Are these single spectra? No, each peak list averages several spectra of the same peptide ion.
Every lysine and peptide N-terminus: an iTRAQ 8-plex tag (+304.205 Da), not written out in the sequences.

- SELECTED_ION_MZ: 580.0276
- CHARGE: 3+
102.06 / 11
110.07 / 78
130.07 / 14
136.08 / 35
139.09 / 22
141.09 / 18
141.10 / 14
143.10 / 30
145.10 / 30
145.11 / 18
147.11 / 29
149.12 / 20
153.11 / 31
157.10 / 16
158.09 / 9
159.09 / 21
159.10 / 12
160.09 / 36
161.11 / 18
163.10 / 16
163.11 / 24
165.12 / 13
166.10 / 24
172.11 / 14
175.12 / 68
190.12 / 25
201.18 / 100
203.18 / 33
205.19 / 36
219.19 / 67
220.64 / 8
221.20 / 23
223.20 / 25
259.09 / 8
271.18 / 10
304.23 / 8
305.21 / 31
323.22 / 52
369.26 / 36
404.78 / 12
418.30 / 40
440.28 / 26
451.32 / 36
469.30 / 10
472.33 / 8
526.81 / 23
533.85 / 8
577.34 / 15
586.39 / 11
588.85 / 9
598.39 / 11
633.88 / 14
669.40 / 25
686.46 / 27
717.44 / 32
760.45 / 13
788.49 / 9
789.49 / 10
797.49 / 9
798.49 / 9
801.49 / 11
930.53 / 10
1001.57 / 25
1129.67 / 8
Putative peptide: KAEDTLALLR 99%
Formula: C63[13C]14H136N20[15N]2O22 | Theoretical neutral mass: 1737.0610 Da
Annotated peaks:
- y1, 175.12
- y4, 472.33
- y6, 686.46
- y7, 801.49
- y8, 930.53
- y9, 1001.57
- b1++, 369.26
- b2++, 404.78
- b3++, 469.30
- b4++, 526.81
- b5++, 577.34
- b6++, 633.88
- b7++, 669.40
- y1-NH3, 158.09
- y2-NH3, 271.18
- b8-NH3++, 717.44
- imm. E, 102.06
- cleaved tag, 305.21

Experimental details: Sample source (organism): Escherichia coli. Fragmentation | HCD.